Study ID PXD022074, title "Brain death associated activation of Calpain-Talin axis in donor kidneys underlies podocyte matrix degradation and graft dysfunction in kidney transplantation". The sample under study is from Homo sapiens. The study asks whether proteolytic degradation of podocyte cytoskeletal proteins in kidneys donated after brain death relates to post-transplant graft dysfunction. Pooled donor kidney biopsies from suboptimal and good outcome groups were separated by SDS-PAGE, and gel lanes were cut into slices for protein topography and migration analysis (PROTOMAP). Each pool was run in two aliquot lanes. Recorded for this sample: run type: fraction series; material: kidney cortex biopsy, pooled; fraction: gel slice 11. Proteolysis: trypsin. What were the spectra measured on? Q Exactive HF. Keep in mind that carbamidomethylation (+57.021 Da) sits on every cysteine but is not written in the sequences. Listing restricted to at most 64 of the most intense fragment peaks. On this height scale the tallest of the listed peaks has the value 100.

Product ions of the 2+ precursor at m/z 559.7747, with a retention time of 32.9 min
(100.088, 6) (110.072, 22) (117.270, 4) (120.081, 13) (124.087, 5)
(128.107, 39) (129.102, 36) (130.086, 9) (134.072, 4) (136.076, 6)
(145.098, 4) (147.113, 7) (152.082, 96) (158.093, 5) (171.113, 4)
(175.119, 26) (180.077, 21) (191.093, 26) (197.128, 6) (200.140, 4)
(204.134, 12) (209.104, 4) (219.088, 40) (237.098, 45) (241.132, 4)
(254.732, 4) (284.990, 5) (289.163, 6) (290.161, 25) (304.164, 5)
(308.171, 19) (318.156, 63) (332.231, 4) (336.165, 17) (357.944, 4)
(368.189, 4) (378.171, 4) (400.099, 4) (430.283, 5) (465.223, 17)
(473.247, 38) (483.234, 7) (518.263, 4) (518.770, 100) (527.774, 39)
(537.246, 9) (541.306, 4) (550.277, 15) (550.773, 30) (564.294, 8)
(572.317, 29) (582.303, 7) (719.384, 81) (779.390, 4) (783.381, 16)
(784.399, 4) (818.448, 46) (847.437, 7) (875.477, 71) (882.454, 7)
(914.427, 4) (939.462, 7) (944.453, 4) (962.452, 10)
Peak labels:
- 175.12: y1 +R
- 537.25: y5
- 783.38: y7 +FV
- 882.45: y8 +V
- 939.46: y9 +G
- 180.08: b1 +[+42.0106]-H
- 237.10: b2 +G
- 336.17: b3 +V
- 483.23: b4 +F
- 582.30: b5 +V
- 158.09: y1-NH3
- 473.25: y5-CH4SO
- 572.32: y6-CH4SO
- 719.38: y7-CH4SO
- 818.45: y8-CH4SO
- 875.48: y9-CH4SO
- 219.09: b2-H2O
- 318.16: b3-H2O
- 465.22: b4-H2O
- 564.29: b5-H2O
- 779.39: b8-H2O
- 152.08: a1
- 209.10: a2
- 308.17: a3
- 527.77: parent-CH4SO++
- 550.77: parent-H2O++
- 304.16: internal GVF
- 110.07: immonium H
- 120.08: immonium F
Best match: [+42.0106]-HGVFVGSAM[+15.9949]R
Posterior probability: 70%